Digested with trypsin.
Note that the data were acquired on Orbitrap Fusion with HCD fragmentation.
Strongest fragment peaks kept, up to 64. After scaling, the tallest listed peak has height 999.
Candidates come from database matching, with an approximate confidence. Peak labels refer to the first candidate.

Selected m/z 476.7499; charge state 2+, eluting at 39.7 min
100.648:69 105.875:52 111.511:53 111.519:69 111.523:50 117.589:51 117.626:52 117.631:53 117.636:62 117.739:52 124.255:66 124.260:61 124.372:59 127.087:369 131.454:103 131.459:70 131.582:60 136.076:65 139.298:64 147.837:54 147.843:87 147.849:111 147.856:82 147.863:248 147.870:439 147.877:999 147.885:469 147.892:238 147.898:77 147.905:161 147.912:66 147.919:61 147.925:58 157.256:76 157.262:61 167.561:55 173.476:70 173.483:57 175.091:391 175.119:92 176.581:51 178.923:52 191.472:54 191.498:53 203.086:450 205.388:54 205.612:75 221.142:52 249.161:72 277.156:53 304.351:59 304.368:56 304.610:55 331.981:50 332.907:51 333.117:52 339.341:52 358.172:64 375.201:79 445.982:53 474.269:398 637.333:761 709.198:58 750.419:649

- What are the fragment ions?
  175.12 [y1 +R]; 375.20 [y3 +AE]; 474.27 [y4 +V]; 637.33 [y5 +Y]; 750.42 [y6 +L]; 203.09 [b2 +AM]; 358.17 [y3-NH3]; 175.09 [a2]; 136.08 [imm Y]

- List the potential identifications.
  AMLYVAER
Match probability: 0.99